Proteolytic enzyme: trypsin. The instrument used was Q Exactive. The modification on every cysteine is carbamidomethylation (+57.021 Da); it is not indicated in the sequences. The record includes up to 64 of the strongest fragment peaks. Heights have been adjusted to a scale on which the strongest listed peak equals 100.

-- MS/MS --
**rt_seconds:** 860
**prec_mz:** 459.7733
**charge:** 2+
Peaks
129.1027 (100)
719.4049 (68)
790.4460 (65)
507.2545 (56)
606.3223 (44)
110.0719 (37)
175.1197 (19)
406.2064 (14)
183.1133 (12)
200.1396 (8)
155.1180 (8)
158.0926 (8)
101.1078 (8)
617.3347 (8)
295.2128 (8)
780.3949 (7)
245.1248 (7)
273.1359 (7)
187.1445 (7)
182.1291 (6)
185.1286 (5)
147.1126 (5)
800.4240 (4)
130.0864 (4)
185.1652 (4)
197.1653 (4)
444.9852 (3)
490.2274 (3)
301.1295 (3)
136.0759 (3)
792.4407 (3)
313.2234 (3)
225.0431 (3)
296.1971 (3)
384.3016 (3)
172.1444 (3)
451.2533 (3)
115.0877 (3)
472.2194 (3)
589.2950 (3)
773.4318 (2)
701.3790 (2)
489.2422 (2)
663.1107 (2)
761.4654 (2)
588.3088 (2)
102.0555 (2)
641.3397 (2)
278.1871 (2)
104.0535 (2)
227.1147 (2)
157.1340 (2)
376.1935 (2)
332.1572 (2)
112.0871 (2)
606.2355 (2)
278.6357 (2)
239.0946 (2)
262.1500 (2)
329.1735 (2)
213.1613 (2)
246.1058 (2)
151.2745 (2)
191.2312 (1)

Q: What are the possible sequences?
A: KALVTGSSR [near certain]

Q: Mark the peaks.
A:
101.1078	a1
112.0871	immonium R-17
157.1340	int(AL-28)
158.0926	y1-17
172.1444	a2
175.1197	y1
182.1291	b2-18
183.1133	b2-17
185.1286	int(AL)
185.1652	int(LV-28)
200.1396	b2
213.1613	int(LV)
245.1248	y2-17
262.1500	y2
295.2128	b3-18
296.1971	b3-17
313.2234	b3
332.1572	y3-17
406.2064	y4
451.2533	precursor-17^2
489.2422	y5-18
490.2274	y5-17
507.2545	y5
588.3088	y6-18
589.2950	y6-17
606.3223	y6
719.4049	y7
790.4460	y8